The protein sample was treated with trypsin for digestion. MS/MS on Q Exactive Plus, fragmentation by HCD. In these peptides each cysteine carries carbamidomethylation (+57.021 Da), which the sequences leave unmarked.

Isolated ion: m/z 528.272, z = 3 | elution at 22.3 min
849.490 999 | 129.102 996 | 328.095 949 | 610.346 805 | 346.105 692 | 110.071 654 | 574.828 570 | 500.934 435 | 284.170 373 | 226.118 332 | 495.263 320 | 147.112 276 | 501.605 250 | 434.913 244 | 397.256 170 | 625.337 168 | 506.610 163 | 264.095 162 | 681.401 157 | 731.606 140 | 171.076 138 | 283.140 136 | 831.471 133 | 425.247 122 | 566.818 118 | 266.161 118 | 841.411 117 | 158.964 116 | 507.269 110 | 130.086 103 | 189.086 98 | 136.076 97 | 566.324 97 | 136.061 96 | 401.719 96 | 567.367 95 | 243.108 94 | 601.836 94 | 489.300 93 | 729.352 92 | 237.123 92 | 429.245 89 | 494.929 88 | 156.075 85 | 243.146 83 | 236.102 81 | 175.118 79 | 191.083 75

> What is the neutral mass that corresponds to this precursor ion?
Neutral mass: 1581.794 Da; formula: (m/z − 1.00728) × 3.

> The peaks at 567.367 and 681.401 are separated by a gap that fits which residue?
The gap equals 114.034 and corresponds to asparagine (N), which has a residue mass of 114.043.

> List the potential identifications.
ESM(+15.99)AGNKPANAVLHK
Probability correct: 0.99
Also possible: none

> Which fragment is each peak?
110.07  imm H
129.10  y1-H2O
130.09  y1-NH3
147.11  y1
189.09  a2
243.11  int. AGN
243.15  int. NK
266.16  y2-H2O
283.14  int. PAN
284.17  y2
346.11  b3-H2O
397.26  y3
425.25  y8++
489.30  y9++
566.32  int. PANAVL
567.37  y5
574.83  y11++
601.84  y12-NH3++
610.35  y12++
681.40  y6
849.49  y8

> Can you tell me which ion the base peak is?
The m/z 849.490 peak is y8, meaning the last 8 residues (PANAVLHK), charge 1+.

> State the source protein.
Chromodomain-helicase-DNA-binding protein 4 (CHD4, Q14839), residues 1838 to 1852.

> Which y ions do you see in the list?
y1, y2, y3, y5, y6, y8, y9, y11 and y12.